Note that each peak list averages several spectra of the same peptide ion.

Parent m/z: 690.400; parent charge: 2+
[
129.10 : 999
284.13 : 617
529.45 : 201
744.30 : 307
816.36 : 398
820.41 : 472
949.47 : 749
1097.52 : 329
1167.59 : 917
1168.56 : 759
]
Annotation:
y7: 820.41
y8 +E: 949.47
y10 +AF: 1167.59
b3 +IVA: 284.13
y1-H2O: 129.10
y10 13C: 1168.56
Likeliest peptide: IVAFEVKPYSVK
Confidence in the match: 90%
Other contenders: n/a
Calculated monoisotopic mass: 1378.7860 Da; Bond coverage: 4 of 11; Residues whose order the peaks leave open: I1-V2, V6-K12

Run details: Species: Zea mays. Fragmented by HCD. Expect fragment mass errors of up to 0.5 m/z.